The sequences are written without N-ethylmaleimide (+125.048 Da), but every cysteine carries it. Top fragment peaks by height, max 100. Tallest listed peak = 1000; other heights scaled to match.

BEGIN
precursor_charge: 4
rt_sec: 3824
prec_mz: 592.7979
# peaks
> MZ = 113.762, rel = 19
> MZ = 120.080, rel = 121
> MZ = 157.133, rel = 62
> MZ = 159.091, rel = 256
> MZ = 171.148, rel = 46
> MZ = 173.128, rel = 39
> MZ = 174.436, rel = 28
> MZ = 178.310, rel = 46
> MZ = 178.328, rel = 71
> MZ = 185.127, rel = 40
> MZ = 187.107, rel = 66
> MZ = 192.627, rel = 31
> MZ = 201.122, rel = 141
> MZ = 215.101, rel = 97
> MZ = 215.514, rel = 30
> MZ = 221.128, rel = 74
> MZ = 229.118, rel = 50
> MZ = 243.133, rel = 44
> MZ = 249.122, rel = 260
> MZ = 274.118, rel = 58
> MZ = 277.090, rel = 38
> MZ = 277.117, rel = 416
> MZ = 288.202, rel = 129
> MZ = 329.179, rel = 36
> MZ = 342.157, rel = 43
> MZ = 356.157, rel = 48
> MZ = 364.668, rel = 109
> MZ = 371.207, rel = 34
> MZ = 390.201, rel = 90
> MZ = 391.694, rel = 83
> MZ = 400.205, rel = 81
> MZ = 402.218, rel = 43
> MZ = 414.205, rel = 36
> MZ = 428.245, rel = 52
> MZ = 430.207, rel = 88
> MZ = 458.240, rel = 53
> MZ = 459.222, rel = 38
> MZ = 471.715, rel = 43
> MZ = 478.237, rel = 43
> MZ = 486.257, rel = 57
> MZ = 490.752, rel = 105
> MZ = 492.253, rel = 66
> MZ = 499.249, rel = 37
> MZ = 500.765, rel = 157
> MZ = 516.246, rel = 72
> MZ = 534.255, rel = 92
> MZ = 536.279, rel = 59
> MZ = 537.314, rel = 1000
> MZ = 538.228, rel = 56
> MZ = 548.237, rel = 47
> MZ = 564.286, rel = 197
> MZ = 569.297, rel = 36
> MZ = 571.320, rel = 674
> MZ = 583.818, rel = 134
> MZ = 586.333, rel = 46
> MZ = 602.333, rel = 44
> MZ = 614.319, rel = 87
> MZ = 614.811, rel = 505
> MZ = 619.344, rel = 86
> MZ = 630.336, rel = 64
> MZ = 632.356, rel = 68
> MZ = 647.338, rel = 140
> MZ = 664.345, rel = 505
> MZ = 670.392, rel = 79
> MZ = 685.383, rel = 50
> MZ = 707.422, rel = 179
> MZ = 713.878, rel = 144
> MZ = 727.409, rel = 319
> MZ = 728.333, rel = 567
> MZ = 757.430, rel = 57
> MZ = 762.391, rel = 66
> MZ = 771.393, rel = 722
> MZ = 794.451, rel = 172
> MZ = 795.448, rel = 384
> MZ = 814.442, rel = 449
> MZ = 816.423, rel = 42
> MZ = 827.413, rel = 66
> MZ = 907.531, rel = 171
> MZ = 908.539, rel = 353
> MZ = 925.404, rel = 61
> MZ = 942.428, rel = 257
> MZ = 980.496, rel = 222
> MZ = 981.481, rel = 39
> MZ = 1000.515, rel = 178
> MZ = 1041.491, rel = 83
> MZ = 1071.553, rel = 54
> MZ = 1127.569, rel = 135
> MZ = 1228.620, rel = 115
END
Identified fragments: 632.356 = y(5), 980.496 = y(8), 490.752 = y(8)++, 1127.569 = y(9), 564.286 = y(9)++, 1228.620 = y(10), 614.811 = y(10)++, 664.345 = y(11)++, 713.878 = y(12)++, 771.393 = y(13)++, 229.118 = b(2), 728.333 = b(6), 364.668 = b(6)++, 414.205 = b(7)++, 942.428 = b(8), 471.715 = b(8)++, 1041.491 = b(9), 762.391 = y(13)-H2O++, 356.157 = b(6)-NH3++, 925.404 = b(8)-NH3, 201.122 = a(2), 120.080 = F immonium
Suggested sequence: DLRDNNVDVVTFGQYMRPTK
ID confidence: 0.90
Other contenders: none close
Calculated monoisotopic mass: 2367.1641 Da
Cleavages seen: 9 of 19
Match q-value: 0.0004
Residues whose order the peaks leave open: D1-L2, R3-N6, G13-Y15, M16-K20

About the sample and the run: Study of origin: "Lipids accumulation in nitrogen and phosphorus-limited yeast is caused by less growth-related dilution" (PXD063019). Organisms in this study: Yarrowia lipolytica and Rhodotorula toruloides. Recorded for this sample: strain: IFO0880; material: cells; method: label-free data-dependent acquisition, Orbitrap Fusion Lumos. Cleavage enzyme: trypsin. MS2 fragmentation method: HCD.